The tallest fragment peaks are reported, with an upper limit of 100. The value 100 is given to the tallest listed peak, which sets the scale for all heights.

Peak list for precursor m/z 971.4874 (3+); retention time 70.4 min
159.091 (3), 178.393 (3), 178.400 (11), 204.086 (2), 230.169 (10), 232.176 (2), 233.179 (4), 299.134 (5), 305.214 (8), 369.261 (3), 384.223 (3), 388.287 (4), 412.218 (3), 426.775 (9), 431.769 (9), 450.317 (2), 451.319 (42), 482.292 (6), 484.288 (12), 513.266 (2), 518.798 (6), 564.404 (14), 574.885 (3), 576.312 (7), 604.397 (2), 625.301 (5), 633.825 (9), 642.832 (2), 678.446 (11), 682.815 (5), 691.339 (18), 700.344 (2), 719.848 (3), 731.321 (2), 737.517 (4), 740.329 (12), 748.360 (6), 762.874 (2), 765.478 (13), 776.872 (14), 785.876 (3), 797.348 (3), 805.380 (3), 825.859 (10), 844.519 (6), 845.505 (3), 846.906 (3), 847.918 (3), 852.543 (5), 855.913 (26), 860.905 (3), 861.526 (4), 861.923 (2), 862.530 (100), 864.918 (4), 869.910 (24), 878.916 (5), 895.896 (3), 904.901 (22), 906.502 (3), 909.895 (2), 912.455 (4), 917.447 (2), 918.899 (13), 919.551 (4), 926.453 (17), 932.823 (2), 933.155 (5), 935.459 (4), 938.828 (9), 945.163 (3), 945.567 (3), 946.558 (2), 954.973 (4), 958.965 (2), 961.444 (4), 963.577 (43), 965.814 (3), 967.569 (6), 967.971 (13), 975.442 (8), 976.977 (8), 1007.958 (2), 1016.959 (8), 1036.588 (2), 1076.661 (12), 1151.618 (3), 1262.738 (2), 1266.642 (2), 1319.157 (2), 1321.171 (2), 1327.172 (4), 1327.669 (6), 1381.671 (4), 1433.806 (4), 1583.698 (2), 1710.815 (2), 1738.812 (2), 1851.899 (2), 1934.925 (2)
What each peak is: y1 +K[+304.2071] at 451.32, y2 +I at 564.40, y3 +N at 678.45, y4 +S at 765.48, y5 +P at 862.53, y5++ at 431.77, y6 +T at 963.58, y6++ at 482.29, y7 +I at 1076.66, y8 +W at 1262.74, y11 +GGG at 1433.81, b1 +[+304.2071]-K[+304.2071] at 737.52, b1++ at 369.26, b2 +D at 852.54, b2++ at 426.78, b3 +D at 967.57, b3++ at 484.29, b5++ +S[+79.9663]D at 625.30, b6++ +D at 682.82, b7++ +D at 740.33, b9++ +GG at 797.35, b10++ +G at 825.86, b11++ +W at 918.90, b12++ +I at 975.44, y5-H2O at 844.52, y5-NH3 at 845.51, y6-H2O at 945.57, y6-NH3 at 946.56, b4-H3PO4 at 1036.59, b4-H3PO4++ at 518.80, b5-H3PO4 at 1151.62, b5-H3PO4++ at 576.31, b6-H3PO4 at 1266.64, b6-H3PO4++ at 633.83, b7-H3PO4 at 1381.67, b7-H3PO4++ at 691.34, b7-H2O++ at 731.32, b8-H3PO4++ at 719.85, b9-H3PO4++ at 748.36, b10-H3PO4++ at 776.87, b11-H3PO4 at 1738.81, b11-H3PO4++ at 869.91, b11-H2O++ at 909.90, b12-H3PO4 at 1851.90, b12-H3PO4++ at 926.45, b13-H3PO4++ at 976.98, b13-H2O++ at 1016.96, p-H3PO4+++ at 938.83, p-NH3+++ at 965.81, internal-PSN at 299.13, internal-PSNI at 412.22, W immonium at 159.09, tag ion at 305.21
Rank 1: [+304.2071]-K[+304.2071]DDS[+79.9663]DDDGGGWITPSNIK[+304.2071] (very high, 99%)
Modifications: a TMTpro tag on the N-terminus, a TMTpro tag on K1, phosphorylation on S4 and a TMTpro tag on K18 | Elemental formula: C104[13C]21H198N25[15N]6O45P | Calculated monoisotopic mass: 2911.4422 Da | Share of listed intensity explained: 72% | Species: Homo sapiens

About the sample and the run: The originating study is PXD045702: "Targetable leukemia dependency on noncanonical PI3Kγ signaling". The sample comes from Homo sapiens. Proteins were digested with trypsin. Setup: Orbitrap Fusion Lumos, HCD.